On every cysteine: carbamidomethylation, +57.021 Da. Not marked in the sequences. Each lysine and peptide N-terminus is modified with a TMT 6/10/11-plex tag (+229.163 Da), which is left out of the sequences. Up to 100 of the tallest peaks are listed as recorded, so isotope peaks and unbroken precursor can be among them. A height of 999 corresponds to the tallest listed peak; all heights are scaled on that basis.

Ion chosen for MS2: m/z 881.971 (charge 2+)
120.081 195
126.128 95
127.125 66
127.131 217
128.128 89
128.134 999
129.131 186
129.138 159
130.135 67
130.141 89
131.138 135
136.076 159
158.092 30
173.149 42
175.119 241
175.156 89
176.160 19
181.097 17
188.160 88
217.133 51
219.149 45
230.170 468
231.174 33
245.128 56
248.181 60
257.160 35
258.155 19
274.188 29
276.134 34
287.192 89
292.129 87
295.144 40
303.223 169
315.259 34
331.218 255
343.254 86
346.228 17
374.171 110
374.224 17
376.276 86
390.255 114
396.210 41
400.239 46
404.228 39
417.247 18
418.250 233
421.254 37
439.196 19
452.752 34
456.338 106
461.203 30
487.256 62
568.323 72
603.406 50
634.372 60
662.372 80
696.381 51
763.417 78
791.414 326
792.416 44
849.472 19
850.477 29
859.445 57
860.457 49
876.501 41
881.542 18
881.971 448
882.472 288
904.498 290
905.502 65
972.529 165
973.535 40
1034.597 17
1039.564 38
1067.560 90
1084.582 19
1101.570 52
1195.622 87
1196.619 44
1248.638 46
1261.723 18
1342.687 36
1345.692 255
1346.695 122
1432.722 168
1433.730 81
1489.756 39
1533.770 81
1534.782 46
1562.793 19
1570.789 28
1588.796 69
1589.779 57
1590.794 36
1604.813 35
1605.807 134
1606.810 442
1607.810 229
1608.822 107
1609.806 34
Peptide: TSPFELYQFFVR (confidence 99%)
Modifications: only the fixed ones | Matched intensity: 76% | Cleavages seen: 11 of 11 | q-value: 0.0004 | Observed mass: 1761.927 Da
Peak identities: 175.12 y1, 274.19 y2, 421.25 y3, 568.32 y4, 696.38 y5, 859.45 y6, 972.53 y7, 1101.57 y8, 1248.64 y9, 1345.69 y10, 1432.72 y11, 331.22 b1, 418.25 b2, 662.37 b4, 791.41 b5, 904.50 b6, 1067.56 b7, 1195.62 b8, 1342.69 b9, 1489.76 b10, 158.09 y1-NH3, 257.16 y2-NH3, 404.23 y3-NH3, 400.24 b2-H2O, 303.22 a1, 390.26 a2, 634.37 a4, 763.42 a5, 876.50 a6, 1039.56 a7, 881.97 p 2+, 217.13 internal PF-CO, 245.13 internal PF, 276.13 internal QF, 292.13 internal YQ, 295.14 internal FF, 374.17 internal PFE, 439.20 internal YQF, 461.20 internal SPFE, 487.26 internal PFEL, 120.08 immonium F, 136.08 immonium Y, 230.17 tag ion, 126.13 reporter ion, 127.13 reporter ion, 127.13 reporter ion, 128.13 reporter ion, 128.13 reporter ion, 129.13 reporter ion, 129.14 reporter ion, 130.14 reporter ion, 130.14 reporter ion, 131.14 reporter ion, 231.17 tag ion 13C, 792.42 b5 13C, 882.47 p 2+ 13C, 905.50 b6 13C, 973.54 y7 13C, 1196.62 b8 13C, 1346.70 y10 13C, 1433.73 y11 13C

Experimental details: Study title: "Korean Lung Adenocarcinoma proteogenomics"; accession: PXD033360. Species sampled: Homo sapiens. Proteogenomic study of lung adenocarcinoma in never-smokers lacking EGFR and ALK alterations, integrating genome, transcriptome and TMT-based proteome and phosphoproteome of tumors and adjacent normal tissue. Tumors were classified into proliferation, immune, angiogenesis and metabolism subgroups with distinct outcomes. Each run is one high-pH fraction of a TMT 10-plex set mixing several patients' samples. Proteins were digested with trypsin. Instrument and fragmentation method: Q Exactive, HCD.